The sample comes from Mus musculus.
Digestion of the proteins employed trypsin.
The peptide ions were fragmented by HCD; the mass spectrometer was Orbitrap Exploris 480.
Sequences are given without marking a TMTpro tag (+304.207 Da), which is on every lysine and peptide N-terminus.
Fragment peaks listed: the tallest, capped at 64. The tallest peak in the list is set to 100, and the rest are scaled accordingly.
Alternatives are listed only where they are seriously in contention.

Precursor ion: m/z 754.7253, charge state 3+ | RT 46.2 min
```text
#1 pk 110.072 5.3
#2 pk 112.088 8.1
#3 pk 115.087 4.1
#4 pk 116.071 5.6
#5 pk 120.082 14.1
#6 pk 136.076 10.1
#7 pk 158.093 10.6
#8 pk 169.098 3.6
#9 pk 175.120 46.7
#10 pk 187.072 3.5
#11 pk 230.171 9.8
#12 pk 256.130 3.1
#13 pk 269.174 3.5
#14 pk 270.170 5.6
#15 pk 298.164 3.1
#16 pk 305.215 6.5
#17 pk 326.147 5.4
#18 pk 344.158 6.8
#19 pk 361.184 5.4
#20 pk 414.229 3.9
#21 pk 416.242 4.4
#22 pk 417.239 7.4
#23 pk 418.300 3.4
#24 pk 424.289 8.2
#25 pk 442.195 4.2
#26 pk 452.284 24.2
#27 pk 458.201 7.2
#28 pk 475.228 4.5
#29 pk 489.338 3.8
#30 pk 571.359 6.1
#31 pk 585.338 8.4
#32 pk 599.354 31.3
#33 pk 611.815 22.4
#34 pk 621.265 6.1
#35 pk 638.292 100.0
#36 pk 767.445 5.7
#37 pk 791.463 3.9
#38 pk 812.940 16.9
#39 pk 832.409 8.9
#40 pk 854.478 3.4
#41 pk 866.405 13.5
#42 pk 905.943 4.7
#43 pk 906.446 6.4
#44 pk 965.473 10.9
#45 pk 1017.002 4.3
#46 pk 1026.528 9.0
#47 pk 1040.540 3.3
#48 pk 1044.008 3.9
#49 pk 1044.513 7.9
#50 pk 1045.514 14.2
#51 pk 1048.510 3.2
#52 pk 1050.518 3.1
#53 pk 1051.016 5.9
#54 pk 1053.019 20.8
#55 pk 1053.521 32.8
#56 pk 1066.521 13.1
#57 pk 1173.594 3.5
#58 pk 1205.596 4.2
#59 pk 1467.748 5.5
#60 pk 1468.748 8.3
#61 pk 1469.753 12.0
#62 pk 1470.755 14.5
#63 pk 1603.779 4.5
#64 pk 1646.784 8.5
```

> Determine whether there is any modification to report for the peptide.
No reportable modification.

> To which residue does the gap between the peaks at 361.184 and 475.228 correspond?
For a gap of 114.044, the match is asparagine (N), with residue mass 114.043.

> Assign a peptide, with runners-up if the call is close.
FFPASADRTVIDYNGER
Confidence: 99%
Also possible: none

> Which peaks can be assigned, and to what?
immonium R-NH3 112.088, immonium F 120.082, immonium Y 136.076, y1-NH3 158.093, int. PA 169.098, y1 175.120, int. AD 187.072, int. PAS 256.130, intact tag 305.215, y3-NH3 344.158, y3 361.184, a1 424.289, int. PASAD 442.195, b1 452.284, y4-NH3 458.201, y4 475.228, a2 571.359, b2 599.354, y10 2+ 611.815, y5-NH3 621.265, y5 638.292, b4 767.445, b12 2+ 812.940, y15 2+ 832.409, b5 854.478, y7 866.405, y16 2+ 905.943, y16 2+ isotope 906.446, y8 965.473, b7 1040.540, y9-H2O 1048.510, y9 1066.521, y10-NH3 1205.596, y15-NH3 1646.784

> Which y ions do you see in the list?
y1, y3, y4, y5, y7, y8, y9, y10, y15 and y16.

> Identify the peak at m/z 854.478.
m/z 854.478 corresponds to b5, i.e. the first 5 residues (FFPAS), charge 1+.

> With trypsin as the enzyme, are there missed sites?
Number missed: 1, directly after R8.

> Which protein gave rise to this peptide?
Protein disulfide-isomerase (P4hb, P09103), residues 447 to 463.